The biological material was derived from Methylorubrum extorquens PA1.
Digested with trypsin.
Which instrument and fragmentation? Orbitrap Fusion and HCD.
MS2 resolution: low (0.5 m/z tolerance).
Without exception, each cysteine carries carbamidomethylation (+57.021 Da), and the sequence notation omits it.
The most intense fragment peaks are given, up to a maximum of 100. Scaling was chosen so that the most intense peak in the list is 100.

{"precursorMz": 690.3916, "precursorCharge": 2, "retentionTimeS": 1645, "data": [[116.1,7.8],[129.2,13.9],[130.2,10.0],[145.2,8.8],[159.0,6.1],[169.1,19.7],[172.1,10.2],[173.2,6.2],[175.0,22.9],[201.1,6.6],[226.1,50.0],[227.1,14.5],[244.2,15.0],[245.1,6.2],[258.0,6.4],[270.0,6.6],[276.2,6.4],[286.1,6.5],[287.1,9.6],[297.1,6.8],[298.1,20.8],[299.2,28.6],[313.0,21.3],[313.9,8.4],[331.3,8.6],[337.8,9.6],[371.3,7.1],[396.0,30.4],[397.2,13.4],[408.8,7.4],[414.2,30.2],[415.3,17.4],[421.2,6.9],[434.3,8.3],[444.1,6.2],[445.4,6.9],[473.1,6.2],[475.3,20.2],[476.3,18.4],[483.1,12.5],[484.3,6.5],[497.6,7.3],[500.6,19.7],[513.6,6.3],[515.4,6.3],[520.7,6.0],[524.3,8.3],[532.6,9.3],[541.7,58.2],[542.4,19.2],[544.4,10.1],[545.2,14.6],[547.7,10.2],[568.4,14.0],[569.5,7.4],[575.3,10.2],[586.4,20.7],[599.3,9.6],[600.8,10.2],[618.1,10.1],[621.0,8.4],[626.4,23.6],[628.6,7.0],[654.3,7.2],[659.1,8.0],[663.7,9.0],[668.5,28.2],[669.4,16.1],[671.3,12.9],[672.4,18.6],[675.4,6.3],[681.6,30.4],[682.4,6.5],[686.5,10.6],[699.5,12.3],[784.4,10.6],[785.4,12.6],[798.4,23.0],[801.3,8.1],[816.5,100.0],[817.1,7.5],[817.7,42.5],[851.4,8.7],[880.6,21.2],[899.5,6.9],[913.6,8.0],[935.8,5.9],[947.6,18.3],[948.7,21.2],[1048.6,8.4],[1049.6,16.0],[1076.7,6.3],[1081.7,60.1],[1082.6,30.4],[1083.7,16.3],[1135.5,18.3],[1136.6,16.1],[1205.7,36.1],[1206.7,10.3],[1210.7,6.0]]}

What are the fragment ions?
175.0: y1 +R, 599.3: y5, 686.5: y6 +S, 785.4: y7 +V, 913.6: y8 +Q, 1081.7: y10 +PA, 541.7: y10^2, 299.2: b3 +AAR, 396.0: b4 +P, 880.6: b9, 1076.7: b11 +PV, 1205.7: b12 +E, 286.1: y2-18, 287.1: y2-17, 681.6: p-18^2, 1082.6: y10 M+1, 1206.7: b12 M+1

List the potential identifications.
{"AARPAQVSVPVER": "99%"}

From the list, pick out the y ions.
y1, y5, y6, y7, y8 and y10.

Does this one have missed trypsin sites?
Zero missed sites.

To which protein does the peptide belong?
Histidine--tRNA ligase (hisS, A0AAX3WJ73), residues 477 to 489.